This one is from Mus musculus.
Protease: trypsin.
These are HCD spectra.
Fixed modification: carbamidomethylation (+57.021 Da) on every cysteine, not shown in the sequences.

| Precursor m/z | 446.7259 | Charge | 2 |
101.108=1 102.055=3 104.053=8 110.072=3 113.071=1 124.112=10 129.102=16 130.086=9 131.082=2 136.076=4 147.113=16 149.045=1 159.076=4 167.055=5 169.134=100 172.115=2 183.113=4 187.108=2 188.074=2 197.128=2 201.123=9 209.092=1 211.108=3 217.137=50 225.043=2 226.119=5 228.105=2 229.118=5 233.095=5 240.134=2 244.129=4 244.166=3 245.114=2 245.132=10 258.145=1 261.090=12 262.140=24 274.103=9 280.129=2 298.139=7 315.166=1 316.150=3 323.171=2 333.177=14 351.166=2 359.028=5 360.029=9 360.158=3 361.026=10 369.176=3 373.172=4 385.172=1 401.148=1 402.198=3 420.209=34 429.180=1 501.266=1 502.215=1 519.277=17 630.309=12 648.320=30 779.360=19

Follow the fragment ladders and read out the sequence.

The precursor's neutral mass is 891.437 Da, given m/z 446.7259 and charge 2+.

y series, read from the C-terminus, starting from water plus a proton (19.018):
y1 147.113: +128.095 = K
y2 262.140: +115.027 = D
y3 333.177: +71.037 = A
y4 420.209: +87.032 = S
y5 519.277: +99.068 = V
y6 648.320: +129.043 = E
y7 779.360: +131.040 = M
From the end of the y ladder to the whole peptide (MH+): 113.08 = L/I

The peptide matched here is LMEVSADK; its mass is calculated as 891.437 Da. The mass differences alone cannot distinguish L from I.

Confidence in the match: 0.99
Explained peaks: 101.108 [Imm-K] | 102.055 [Imm-E] | 104.053 [Imm-M] | 129.102 [y1-H2O] | 130.086 [y1-NH3] | 131.082 [internal SA-CO] | 147.113 [y1] | 159.076 [internal SA] | 187.108 [internal VS] | 201.123 [internal EV-CO] | 211.108 [internal EV-H2O] | 217.137 [a2] | 229.118 [internal EV] | 233.095 [internal ME-CO] | 240.134 [internal VSA-H2O] | 244.129 [y2-H2O] | 245.114 [y2-NH3] | 245.132 [b2] | 258.145 [internal VSA] | 261.090 [internal ME] | 262.140 [y2] | 274.103 [internal SAD] | 315.166 [y3-H2O] | 316.150 [y3-NH3] | 333.177 [y3] | 360.158 [internal MEV] | 373.172 [internal VSAD] | 402.198 [y4-H2O] | 420.209 [y4] | 501.266 [y5-H2O] | 519.277 [y5] | 630.309 [y6-H2O] | 648.320 [y6] | 779.360 [y7]